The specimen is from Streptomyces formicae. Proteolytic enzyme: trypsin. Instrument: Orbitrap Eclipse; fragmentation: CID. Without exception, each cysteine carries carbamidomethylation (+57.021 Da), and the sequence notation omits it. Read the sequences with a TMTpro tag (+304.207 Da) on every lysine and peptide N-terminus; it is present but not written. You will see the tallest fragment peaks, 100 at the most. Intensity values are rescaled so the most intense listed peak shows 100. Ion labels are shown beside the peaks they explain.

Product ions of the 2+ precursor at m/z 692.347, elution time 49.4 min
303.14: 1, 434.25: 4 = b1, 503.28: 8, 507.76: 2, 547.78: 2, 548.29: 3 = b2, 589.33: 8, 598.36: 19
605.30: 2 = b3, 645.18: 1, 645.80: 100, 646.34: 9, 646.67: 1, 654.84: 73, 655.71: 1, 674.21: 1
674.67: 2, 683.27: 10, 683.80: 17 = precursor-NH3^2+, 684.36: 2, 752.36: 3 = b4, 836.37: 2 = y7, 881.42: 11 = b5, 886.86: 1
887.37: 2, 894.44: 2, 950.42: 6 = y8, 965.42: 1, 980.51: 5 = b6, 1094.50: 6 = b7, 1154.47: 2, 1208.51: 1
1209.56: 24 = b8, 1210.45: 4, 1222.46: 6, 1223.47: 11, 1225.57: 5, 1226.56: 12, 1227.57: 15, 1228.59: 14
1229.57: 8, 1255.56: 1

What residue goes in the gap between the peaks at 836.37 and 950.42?
The residue mass of asparagine (N) is 114.04, which matches the gap of 114.05.

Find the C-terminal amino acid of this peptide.
Arginine [R].

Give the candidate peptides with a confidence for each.
ENGFEVNDR
Confidence: 0.99
Other candidates: none